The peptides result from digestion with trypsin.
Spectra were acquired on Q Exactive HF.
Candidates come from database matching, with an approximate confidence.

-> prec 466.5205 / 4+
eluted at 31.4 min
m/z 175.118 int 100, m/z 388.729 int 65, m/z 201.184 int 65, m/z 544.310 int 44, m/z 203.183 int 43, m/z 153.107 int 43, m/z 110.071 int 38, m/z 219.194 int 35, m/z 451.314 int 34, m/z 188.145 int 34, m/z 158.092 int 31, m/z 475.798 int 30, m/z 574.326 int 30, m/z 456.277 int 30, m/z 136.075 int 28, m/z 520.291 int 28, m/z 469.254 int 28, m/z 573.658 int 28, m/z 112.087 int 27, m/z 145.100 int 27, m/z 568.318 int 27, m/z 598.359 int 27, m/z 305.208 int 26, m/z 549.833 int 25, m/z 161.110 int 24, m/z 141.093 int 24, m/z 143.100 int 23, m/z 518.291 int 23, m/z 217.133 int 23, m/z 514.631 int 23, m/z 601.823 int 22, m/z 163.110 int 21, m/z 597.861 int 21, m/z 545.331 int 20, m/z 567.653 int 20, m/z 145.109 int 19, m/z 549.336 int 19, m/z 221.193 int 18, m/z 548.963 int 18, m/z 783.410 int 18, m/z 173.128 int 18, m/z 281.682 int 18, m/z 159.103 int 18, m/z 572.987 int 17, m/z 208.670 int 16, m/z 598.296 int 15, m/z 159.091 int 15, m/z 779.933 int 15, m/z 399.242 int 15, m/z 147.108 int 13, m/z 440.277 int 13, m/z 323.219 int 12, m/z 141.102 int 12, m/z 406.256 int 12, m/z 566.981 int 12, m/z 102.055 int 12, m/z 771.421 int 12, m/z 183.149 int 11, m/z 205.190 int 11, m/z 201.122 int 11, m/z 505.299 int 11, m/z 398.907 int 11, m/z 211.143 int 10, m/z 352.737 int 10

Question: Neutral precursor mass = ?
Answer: Computed: 1862.053 Da. Method: (m/z − 1.00728) × 4.

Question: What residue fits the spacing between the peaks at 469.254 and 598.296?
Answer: Delta = 129.042; match: glutamate (E) (residue mass 129.043).

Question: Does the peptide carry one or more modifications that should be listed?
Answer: Yes, this peptide has an iTRAQ 8-plex tag on the N-terminus and an iTRAQ 8-plex tag on K6.

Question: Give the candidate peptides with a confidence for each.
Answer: [iTRAQ8plex]-TRVDGK[iTRAQ8plex]EFFR
Confidence: 0.99
Other contenders: none in contention

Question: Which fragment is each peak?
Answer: y(1) at 175.12, y(3) at 469.25, y(4) at 598.30, y(6)++ at 544.31, y(7)++ at 601.82, b(1) at 406.26, b(2)++ at 281.68, b(4)++ at 388.73, b(8)+++ at 514.63, y(1)-NH3 at 158.09, b(2)-NH3 at 545.33, E immonium at 102.06, R-NH3 immonium at 112.09, intact tag at 305.21

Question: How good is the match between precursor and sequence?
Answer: Error -5.1 ppm vs. calculated m/z 466.5229.

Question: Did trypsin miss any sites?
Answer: 2, C-terminal to R2 and K6.

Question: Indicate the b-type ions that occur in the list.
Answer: b1, b2, b4 and b8.